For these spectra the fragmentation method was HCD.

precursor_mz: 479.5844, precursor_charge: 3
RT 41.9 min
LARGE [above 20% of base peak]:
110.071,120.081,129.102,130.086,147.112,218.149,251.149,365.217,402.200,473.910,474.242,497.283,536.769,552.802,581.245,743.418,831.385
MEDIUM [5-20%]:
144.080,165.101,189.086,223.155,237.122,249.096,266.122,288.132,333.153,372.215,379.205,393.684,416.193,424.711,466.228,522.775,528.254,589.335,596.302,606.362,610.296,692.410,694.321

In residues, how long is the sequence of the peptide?
12 residues.

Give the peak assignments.
mz,ion
147.11,y1
218.15,y2
365.22,y3
606.36,y5
743.42,y6
372.22,y6++
497.28,y8++
581.25,b5
831.39,b7
416.19,b7++
536.77,b9++
610.30,b10++
129.10,y1-H2O
130.09,y1-NH3
589.34,y5-NH3
552.80,y9-NH3++
528.25,b9-NH3++
288.13,a3
473.91,precursor-NH3+++
223.16,int(HL-CO)
251.15,int(HL)
266.12,int(QH)
333.15,int(GFQ)
379.21,int(QHL)
110.07,Imm-H
120.08,Imm-F
474.24,precursor-NH3+++ isotope

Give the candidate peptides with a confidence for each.
[Gln->pyro-Glu]-QGFQHLHQLFAK, firm

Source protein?
Corticosteroid-binding globulin (SERPINA6, P08185), residues 107 to 118.

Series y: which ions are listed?
y1, y2, y3, y5, y6 and y8.

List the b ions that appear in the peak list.
b5, b7, b9 and b10.

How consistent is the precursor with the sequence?
The deviation from the calculated m/z of 479.5860 is -3.3 ppm.